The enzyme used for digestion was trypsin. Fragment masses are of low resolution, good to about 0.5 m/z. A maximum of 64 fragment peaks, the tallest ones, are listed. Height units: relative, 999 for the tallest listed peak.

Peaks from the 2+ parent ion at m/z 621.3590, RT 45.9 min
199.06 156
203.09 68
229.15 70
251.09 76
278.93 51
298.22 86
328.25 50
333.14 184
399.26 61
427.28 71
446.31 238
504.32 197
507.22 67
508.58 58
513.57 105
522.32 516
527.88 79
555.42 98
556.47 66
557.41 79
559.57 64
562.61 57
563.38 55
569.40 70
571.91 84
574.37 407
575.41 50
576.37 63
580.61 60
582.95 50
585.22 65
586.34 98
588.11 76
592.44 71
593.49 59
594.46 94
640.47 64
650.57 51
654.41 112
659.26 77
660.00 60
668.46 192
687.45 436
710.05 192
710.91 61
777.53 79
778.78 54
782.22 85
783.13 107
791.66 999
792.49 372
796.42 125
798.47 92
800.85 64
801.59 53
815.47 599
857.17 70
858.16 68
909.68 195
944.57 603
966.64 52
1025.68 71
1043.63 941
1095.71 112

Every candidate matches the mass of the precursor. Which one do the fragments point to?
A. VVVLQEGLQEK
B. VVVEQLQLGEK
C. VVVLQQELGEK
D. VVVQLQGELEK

Final answer: B, VVVEQLQLGEK.

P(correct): 99%
Matched peaks: {"b2": 199.06, "b3": 298.22, "y3": 333.14, "a4": 399.26, "b4": 427.28, "y4": 446.31, "y9-H2O^2": 513.57, "y9^2": 522.32, "b5": 555.42, "y5-NH3": 557.41, "y10^2": 571.91, "y5": 574.37, "y5 iso1": 575.41, "a6": 640.47, "b6-H2O": 650.57, "b6": 668.46, "y6": 687.45, "b7": 796.42, "y7-NH3": 798.47, "y7": 815.47, "b8": 909.68, "y8": 944.57, "b9": 966.64, "y9-H2O": 1025.68, "y9": 1043.63, "b10": 1095.71}